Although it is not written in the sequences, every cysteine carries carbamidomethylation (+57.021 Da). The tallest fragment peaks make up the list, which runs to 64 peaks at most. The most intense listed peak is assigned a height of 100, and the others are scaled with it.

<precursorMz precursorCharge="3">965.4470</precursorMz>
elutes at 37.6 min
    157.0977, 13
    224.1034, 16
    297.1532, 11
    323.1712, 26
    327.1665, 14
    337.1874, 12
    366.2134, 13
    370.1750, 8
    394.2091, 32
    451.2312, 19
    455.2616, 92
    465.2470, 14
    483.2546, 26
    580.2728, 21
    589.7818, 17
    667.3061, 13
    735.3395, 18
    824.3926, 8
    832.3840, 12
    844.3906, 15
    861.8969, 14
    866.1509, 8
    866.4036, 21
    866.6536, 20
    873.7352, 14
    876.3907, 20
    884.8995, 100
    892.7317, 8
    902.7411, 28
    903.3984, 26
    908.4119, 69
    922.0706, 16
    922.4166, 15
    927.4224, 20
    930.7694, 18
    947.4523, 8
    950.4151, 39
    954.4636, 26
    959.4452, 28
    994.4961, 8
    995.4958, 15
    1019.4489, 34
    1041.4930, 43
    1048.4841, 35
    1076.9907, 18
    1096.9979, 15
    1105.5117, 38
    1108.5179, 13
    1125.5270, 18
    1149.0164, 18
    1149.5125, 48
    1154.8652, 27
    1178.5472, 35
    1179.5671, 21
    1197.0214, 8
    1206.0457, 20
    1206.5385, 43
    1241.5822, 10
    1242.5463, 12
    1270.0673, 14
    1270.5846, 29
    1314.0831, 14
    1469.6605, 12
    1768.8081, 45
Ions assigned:
y8: 954.4636
y9: 1041.4930
y10: 1178.5472
y10^2: 589.7818
y12: 1469.6605
y12^2: 735.3395
y15: 1768.8081
y15^2: 884.8995
y16^2: 950.4151
y18^2: 1048.4841
y19^2: 1076.9907
y20^2: 1105.5117
y21^2: 1149.0164
y22^2: 1206.0457
y24^2: 1270.0673
y26^3: 908.4119
y27^3: 927.4224
b6: 483.2546
b12: 994.4961
b13: 1125.5270
y15-NH3^2: 876.3907
y20-NH3^2: 1096.9979
y22-H2O^2: 1197.0214
b4-H2O: 337.1874
b5-H2O: 394.2091
b6-H2O: 465.2470
b7-NH3: 580.2728
b8-NH3: 667.3061
b13-NH3: 1108.5179
a6: 455.2616
precursor-NH3^3: 959.4452
b12 M+1: 995.4958
y21^2 M+1: 1149.5125
y22^2 M+1: 1206.5385
Possible sequences:
#1 LGPSGANSGGPVMPSDYQHSSSRLNYQS picked at isotope +1 (0.90)
Theoretical neutral mass: 2892.3097 Da
Intensity explained: 67%
Species: Homo sapiens
Precursor neutral mass: 2893.319 Da (M+1 peak)

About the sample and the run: Sample from Homo sapiens. Note that fragmentation was by HCD.